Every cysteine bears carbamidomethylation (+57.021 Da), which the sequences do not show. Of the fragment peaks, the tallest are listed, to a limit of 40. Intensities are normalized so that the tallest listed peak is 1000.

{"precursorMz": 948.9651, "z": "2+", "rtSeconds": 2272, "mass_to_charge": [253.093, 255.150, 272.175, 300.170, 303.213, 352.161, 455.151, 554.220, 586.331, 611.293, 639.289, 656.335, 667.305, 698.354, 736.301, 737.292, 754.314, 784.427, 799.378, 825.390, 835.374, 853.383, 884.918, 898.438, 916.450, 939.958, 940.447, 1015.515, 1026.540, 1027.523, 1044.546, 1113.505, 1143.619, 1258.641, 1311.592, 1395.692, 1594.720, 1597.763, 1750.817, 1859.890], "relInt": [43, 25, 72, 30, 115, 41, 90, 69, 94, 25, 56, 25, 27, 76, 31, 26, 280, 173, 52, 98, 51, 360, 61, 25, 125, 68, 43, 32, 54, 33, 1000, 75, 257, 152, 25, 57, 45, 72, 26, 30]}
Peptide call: WLSDHDVPYPTPADRK
Probability correct: 99%
Alternative assignments: n/a
Modified residues: none
Protein: MSC1 protein (SMACR_07332, A0A8S8ZCX6)
Stretches of unproven order: W1-L2, S3-D4, P8-Y9, P10-T11, P12-D14
Interpreted peaks: 253.09 [internal DH], 272.18 [a2], 300.17 [b2], 303.21 [y2], 352.16 [internal HDV], 455.15 [internal SDHD], 586.33 [y5], 611.29 [a5], 639.29 [b5], 698.35 [y12^2], 736.30 [b6-H2O], 754.31 [b6], 784.43 [y7], 799.38 [y14^2], 825.39 [a7], 835.37 [b7-H2O], 853.38 [b7], 939.96 [precursor-H2O^2], 940.45 [precursor-NH3^2], 1026.54 [y9-H2O], 1027.52 [y9-NH3], 1044.55 [y9], 1113.51 [b9], 1143.62 [y10], 1258.64 [y11], 1311.59 [b11], 1395.69 [y12], 1594.72 [b14], 1597.76 [y14], 1750.82 [b15]

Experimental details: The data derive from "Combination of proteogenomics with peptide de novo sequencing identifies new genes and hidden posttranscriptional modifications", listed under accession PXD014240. Species sampled: Sordaria macrospora. Experimental condition: strain: R19027 (wild type); genotype: wild type; genome: PRJNA391581; material: mycelium; time: 7 days; medium: BMM liquid medium; method: trypsin digestion, pH 8. Digestion of the proteins employed trypsin.